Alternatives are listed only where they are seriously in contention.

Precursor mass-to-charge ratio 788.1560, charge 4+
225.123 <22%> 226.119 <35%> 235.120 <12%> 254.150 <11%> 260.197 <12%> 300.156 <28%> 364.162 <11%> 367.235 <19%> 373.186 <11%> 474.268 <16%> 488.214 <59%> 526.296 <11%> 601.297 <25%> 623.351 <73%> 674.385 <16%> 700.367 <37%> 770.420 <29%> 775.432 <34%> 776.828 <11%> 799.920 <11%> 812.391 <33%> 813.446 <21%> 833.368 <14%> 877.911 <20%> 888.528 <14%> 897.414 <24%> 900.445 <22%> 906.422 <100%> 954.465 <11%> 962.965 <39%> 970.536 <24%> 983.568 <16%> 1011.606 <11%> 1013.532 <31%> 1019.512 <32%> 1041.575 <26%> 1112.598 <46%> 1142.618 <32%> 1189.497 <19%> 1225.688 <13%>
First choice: ELGLPQFDLVILGMGDDGHTASIFPHELK
Est. probability: 0.99
Mods: none; Molecular formula: C143H221N35O43S; Theoretical neutral mass: 3148.5903 Da; Precursor mass error: +1.5 ppm; Share of listed intensity explained: 78%; Cleavages seen: 15 of 28; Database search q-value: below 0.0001; Neutral mass: 3148.595 Da; Order not shown by the fragments: E1-G3, L4-D8, G15-H19, S22-I23, H26-E27, L28-K29
Fragment annotation:
225.123 <22%>[b2-18] 226.119 <35%>[int(PQ)] 235.120 <12%>[int(PH)] 254.150 <11%>[unassigned] 260.197 <12%>[y2] 300.156 <28%>[b3] 364.162 <11%>[int(PHE)] 367.235 <19%>[unassigned] 373.186 <11%>[int(PQF)] 474.268 <16%>[unassigned] 488.214 <59%>[int(PQFD)] 526.296 <11%>[y4] 601.297 <25%>[int(PQFDL)] 623.351 <73%>[y5] 674.385 <16%>[unassigned] 700.367 <37%>[int(PQFDLV)] 770.420 <29%>[y6] 775.432 <34%>[unassigned] 776.828 <11%>[unassigned] 799.920 <11%>[unassigned] 812.391 <33%>[y15(2+)] 813.446 <21%>[unassigned] 833.368 <14%>[unassigned] 877.911 <20%>[y16(2+)] 888.528 <14%>[unassigned] 897.414 <24%>[y17-18(2+)] 900.445 <22%>[b8] 906.422 <100%>[y17(2+)] 954.465 <11%>[unassigned] 962.965 <39%>[y18(2+)] 970.536 <24%>[y8] 983.568 <16%>[unassigned] 1011.606 <11%>[unassigned] 1013.532 <31%>[b9] 1019.512 <32%>[y19(2+)] 1041.575 <26%>[y9] 1112.598 <46%>[b10] 1142.618 <32%>[y10] 1189.497 <19%>[unassigned] 1225.688 <13%>[b11]

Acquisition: organism=Maribacter sp. MAR_2009_72. Conditions of this sample: strain: MAR_2009_72 (DSM 29384); material: cells; medium: HaHa_100V with 0.3 g/L casamino acids; treatment: galactose; dose: 2 g/L; time: harvest at OD600 0.25. Proteins were digested with trypsin. Acquired on Q Exactive HF with HCD.